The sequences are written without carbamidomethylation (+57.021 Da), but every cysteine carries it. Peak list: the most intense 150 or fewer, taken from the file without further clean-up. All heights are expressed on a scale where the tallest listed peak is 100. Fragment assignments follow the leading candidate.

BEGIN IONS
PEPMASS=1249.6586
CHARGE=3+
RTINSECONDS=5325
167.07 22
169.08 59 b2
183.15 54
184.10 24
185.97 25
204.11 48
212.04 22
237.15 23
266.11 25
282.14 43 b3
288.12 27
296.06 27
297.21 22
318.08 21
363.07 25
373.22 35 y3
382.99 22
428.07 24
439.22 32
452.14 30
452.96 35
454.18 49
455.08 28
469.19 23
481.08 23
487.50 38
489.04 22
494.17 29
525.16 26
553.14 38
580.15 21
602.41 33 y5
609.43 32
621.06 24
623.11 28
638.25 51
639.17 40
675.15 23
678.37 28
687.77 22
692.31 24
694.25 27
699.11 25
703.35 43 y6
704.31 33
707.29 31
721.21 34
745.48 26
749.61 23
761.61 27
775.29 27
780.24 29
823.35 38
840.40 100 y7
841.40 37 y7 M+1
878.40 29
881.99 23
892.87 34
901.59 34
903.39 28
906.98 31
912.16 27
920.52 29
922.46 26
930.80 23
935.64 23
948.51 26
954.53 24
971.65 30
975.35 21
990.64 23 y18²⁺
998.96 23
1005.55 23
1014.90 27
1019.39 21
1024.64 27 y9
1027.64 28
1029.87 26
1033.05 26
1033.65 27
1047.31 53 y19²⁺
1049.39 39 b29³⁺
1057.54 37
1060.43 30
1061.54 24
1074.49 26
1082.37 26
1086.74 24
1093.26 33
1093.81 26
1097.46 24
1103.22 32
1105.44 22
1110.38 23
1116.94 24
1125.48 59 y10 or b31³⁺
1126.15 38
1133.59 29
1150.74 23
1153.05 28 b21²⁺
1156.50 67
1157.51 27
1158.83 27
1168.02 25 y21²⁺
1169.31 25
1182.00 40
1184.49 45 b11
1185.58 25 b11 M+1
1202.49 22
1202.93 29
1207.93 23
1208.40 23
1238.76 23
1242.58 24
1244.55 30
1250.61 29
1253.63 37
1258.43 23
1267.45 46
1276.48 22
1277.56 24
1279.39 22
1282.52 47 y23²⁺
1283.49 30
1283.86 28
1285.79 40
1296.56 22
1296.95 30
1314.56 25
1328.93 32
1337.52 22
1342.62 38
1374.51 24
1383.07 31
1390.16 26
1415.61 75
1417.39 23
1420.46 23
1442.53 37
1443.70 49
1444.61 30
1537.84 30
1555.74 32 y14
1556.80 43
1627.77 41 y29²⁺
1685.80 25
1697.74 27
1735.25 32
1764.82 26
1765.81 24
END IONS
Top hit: APLPNLEALHQVEIELSEHALTTDTAIHTDNLLK (90%)
PTMs: none
Formula: C165H268N44O55
Theoretical neutral mass: 3745.9527 Da
Mass error: +0.3 ppm
Share of listed intensity explained: 17%
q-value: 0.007
Neutral mass: 3745.954 Da
Order taken from the database: A1-P2, P4-N5, L6-Q11, V12-E13, I14-E15, S17-A20, T22-T25, A26-I27, D30-N31, L32-K34

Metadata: Digestion enzyme: trypsin. Method used for fragmentation: HCD. Expect fragment mass errors of up to 0.5 m/z.